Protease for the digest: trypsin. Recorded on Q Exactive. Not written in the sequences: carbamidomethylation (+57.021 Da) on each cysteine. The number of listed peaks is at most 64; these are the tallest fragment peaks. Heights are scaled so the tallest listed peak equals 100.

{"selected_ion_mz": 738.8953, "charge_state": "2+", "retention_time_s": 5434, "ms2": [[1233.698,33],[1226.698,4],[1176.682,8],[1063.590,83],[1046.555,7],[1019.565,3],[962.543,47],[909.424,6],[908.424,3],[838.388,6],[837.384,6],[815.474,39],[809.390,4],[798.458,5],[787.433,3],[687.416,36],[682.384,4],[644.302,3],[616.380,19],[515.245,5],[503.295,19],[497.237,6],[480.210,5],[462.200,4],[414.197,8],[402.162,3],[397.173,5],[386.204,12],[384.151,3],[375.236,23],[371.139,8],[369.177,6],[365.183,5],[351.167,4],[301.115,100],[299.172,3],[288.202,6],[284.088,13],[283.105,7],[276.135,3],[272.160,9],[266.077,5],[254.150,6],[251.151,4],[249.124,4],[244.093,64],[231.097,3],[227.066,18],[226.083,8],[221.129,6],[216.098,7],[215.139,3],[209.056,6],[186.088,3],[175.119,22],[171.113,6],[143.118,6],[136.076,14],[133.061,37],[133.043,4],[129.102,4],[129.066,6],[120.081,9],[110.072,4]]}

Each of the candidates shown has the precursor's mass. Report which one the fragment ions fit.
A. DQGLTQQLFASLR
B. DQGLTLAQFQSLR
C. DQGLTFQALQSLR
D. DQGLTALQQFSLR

C

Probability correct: 99%
Peaks accounted for:
301.115: b3
1063.590: y9
244.093: b2
962.543: y8
815.474: y7
687.416: y6
1233.698: y11
375.236: y3
175.119: y1
616.380: y5
503.295: y4
227.066: b2-NH3
284.088: b3-NH3
386.204: a4
272.160: int(GLT)
120.081: Imm-F
1176.682: y10
226.083: b2-H2O
414.197: b4
1046.555: y9-NH3
283.105: b3-H2O
216.098: a2
143.118: int(GL-CO)
221.129: int(TF-CO)
171.113: int(GL)
288.202: y2
497.237: b5-H2O
254.150: int(GLT-H2O)
397.173: b4-NH3
515.245: b5
249.124: int(TF)
276.135: int(FQ)
186.088: int(QG)
299.172: int(QGL)
215.139: int(LT)
644.302: b6-H2O